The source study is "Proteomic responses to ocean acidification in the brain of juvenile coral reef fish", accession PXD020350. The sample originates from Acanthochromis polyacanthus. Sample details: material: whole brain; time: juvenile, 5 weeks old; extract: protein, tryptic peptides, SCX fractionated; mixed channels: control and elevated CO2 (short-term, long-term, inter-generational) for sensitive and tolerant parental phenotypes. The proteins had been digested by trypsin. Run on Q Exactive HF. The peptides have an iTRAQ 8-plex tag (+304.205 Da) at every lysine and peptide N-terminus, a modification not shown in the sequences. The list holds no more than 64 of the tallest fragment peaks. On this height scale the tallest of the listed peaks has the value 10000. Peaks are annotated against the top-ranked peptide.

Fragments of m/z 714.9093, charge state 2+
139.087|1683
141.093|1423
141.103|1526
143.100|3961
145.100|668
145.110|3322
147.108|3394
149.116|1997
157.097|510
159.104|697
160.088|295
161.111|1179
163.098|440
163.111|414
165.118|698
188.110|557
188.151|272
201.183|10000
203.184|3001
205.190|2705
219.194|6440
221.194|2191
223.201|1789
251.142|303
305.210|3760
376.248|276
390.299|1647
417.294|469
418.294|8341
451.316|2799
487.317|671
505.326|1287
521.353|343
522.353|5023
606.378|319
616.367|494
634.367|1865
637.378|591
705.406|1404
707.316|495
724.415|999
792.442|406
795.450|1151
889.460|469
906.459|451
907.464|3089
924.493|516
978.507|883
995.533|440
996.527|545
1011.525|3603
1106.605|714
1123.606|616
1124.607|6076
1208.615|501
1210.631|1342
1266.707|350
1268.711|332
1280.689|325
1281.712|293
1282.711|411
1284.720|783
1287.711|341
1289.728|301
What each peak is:
m/z 451.316: y1 +K
m/z 522.353: y2 +A
m/z 637.378: y3 +D
m/z 724.415: y4 +S
m/z 795.450: y5 +A
m/z 924.493: y6 +E
m/z 1011.525: y7 +S
m/z 418.294: b1 +I
m/z 505.326: b2 +S
m/z 634.367: b3 +E
m/z 705.406: b4 +A
m/z 792.442: b5 +S
m/z 907.464: b6 +D
m/z 978.507: b7 +A
m/z 487.317: b2-H2O
m/z 616.367: b3-H2O
m/z 889.460: b6-H2O
m/z 390.299: a1
m/z 606.378: a3
m/z 305.210: intact tag
Likeliest peptide: ISEASDAK
How sure: 0.99
PTMs: only the fixed ones
Monoisotopic mass: 1427.8081 Da
Explained intensity: 38%
Bonds covered: 7 of 7
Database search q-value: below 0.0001